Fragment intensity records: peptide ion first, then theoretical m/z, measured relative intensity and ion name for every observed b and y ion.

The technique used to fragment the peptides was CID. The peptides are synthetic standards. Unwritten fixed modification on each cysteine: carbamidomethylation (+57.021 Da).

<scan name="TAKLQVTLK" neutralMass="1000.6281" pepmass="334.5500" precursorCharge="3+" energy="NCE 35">
<mz>130.602 147.113 173.092 181.126 230.660 260.197 271.668 301.187 321.203 361.245 371.727 414.271 415.279 428.269 450.797 460.313 542.330 701.456</mz>
<abundance>0.02 0.03 0.08 0.01 0.02 0.02 0.03 0.01 0.03 0.15 0.02 0.01 0.80 0.02 1.00 0.11 0.04 0.02</abundance>
<label>"y2++" "y1" "b2" "y3++" "y4++" "y2" "b5++" "b3" "b6++" "y3" "b7++" "b4" "y7++" "b8++" "y8++" "y4" "b5" "y6"</label>
</scan>

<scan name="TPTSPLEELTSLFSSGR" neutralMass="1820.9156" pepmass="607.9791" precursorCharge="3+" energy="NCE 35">
<mz>199.108 232.140 277.140 319.172 333.682 377.198 387.187 406.204 427.722 484.240 548.785 553.273 597.324 666.357 669.849 718.375 726.367 753.389 761.891 812.415 854.437 855.409 968.494 1069.541 1156.573 1269.657</mz>
<abundance>0.02 0.06 0.05 0.20 0.02 0.03 0.01 0.37 0.03 0.06 0.04 1.00 0.04 0.11 0.03 0.03 0.03 0.15 0.02 0.04 0.07 0.05 0.05 0.04 0.03 0.01</abundance>
<label>"b2" "y2" "y5++" "y3" "y6++" "y7++" "b4" "y4" "y8++" "b5" "y10++" "y5" "b6" "y6" "y12++" "y13++" "b7" "y7" "y14++" "y15++" "y8" "b8" "b9" "b10" "b11" "b12"</label>
</scan>

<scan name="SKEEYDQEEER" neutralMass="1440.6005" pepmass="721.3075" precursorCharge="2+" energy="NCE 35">
<mz>216.134 304.162 345.177 433.204 474.219 484.701 549.223 562.247 634.252 637.283 677.792 690.305 752.310 805.332 880.368 968.396 1009.411 1097.438 1138.453 1226.481 1267.496</mz>
<abundance>0.11 0.15 0.12 0.12 0.11 0.01 0.03 0.16 0.02 0.22 0.12 0.65 0.41 0.69 0.03 0.77 0.11 0.65 0.18 1.00 0.09</abundance>
<label>"b2" "y2" "b3" "y3" "b4" "y7++" "y8++" "y4" "b10++" "b5" "y10++" "y5" "b6" "y6" "b7" "y7" "b8" "y8" "b9" "y9" "b10"</label>
</scan>

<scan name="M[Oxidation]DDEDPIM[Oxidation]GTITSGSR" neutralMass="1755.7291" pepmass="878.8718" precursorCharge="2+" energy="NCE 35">
<mz>263.070 319.172 378.097 406.204 463.224 507.252 568.292 620.336 622.166 690.327 721.384 747.841 778.405 805.354 832.303 925.441 979.338 1036.360 1038.525 1135.578 1137.407 1250.492 1351.539 1379.647 1438.571 1494.674 1495.593 1582.625</mz>
<abundance>0.03 0.05 0.08 0.14 0.01 0.49 0.08 0.25 0.47 0.03 0.08 0.02 0.47 0.01 0.23 0.42 0.24 0.04 0.03 1.00 0.14 0.39 0.07 0.07 0.05 0.03 0.03 0.02</abundance>
<label>"b2" "y3" "b3" "y4" "y9++" "y5" "y11++" "y6" "b5" "y13++" "y7" "y14++" "y8" "y15++" "b7" "y9" "b8" "b9" "y10" "y11" "b10" "b11" "b12" "y13" "b13" "y14" "b14" "b15"</label>
</scan>